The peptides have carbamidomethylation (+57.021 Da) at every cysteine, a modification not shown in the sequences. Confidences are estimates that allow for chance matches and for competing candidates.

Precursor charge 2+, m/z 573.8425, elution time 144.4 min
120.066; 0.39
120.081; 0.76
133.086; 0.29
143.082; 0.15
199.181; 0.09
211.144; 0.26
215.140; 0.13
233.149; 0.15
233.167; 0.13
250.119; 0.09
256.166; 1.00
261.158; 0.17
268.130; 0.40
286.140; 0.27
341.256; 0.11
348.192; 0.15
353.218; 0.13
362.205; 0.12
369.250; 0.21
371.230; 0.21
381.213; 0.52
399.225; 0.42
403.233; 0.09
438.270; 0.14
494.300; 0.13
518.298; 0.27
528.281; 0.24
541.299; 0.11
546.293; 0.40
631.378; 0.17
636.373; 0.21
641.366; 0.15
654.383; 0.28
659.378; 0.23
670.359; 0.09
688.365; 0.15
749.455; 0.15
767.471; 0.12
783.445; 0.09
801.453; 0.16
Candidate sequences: {"AAILPTSIFLT": "high, 99%"}
Modifications: none | Chemical formula: C55H91N11O15 | Error: +0.7 ppm | Intensity explained: 60% | Bond coverage: 7 of 10 | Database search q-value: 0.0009 | Source protein: Protein arginine N-methyltransferase 5 (PRMT5, O14744) | Species: Homo sapiens | Precursor neutral mass: 1145.670 Da | Cleavage: one end was not made by the enzyme
What each peak is: 120.066 = y1; 120.081 = immonium F; 143.082 = b2; 215.140 = y2-H2O; 233.149 = y2; 256.166 = b3; 268.130 = int PTS-H2O; 286.140 = int PTS; 341.256 = a4; 348.192 = int SIF; 362.205 = y3-H2O; 369.250 = b4; 399.225 = int LPTS; 546.293 = int PTSIF; 636.373 = b7-H2O; 654.383 = b7; 659.378 = int PTSIFL; 749.455 = b8-H2O; 767.471 = b8

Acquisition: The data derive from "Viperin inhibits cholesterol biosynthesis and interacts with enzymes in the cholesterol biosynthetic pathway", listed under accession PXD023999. Derived from Homo sapiens. Sample details: strain: HEK293T; material: cells; genotype: 3x-FLAG-viperin overexpression; treatment: anti-FLAG pull-down; extract: anti-FLAG immunoprecipitation. The enzyme used for digestion was trypsin. Instrument: Orbitrap Fusion, HCD.